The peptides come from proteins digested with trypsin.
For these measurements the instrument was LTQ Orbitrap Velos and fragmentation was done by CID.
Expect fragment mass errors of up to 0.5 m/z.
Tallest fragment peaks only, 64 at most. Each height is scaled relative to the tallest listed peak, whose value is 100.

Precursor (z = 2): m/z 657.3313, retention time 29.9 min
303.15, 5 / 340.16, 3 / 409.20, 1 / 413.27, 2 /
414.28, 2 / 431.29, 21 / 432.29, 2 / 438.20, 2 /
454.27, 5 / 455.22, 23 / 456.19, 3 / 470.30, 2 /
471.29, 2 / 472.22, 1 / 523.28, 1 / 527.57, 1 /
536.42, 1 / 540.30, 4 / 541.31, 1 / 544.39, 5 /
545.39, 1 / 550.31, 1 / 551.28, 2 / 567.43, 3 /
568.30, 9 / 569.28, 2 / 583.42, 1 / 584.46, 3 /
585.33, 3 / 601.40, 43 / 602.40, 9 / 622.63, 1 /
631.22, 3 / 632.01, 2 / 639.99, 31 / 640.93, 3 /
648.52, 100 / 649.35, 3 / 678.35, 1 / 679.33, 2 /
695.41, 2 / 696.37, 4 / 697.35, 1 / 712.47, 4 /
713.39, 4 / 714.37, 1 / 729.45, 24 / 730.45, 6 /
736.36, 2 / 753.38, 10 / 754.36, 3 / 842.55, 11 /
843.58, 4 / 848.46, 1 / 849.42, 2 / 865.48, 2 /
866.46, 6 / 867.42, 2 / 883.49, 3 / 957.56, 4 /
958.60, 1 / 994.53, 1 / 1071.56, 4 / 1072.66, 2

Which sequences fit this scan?
QNNDLQGLQQR [firm]

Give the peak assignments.
303.15: y2, 340.16: b3-NH3, 431.29: y3, 432.29: y3 isotope, 454.27: b4-H2O, 455.22: b4-NH3, 456.19: b4-NH3 isotope, 544.39: y4, 545.39: y4 isotope, 567.43: b5-H2O, 568.30: b5-NH3, 569.28: b5-NH3 isotope, 585.33: b5, 601.40: y5, 602.40: y5 isotope, 648.52: p-H2O++, 695.41: b6-H2O, 696.37: b6-NH3, 697.35: b6-NH3 isotope, 712.47: y6-NH3, 713.39: b6, 714.37: b6 isotope, 729.45: y6, 730.45: y6 isotope, 753.38: b7-NH3, 754.36: b7-NH3 isotope, 842.55: y7, 843.58: y7 isotope, 866.46: b8-NH3, 867.42: b8-NH3 isotope, 883.49: b8, 957.56: y8, 958.60: y8 isotope, 1071.56: y9, 1072.66: y9 isotope

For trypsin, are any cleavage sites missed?
No, none.

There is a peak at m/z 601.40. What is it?
The signal at m/z 601.40 is annotated y5: the last 5 residues (GLQQR), charge 1+.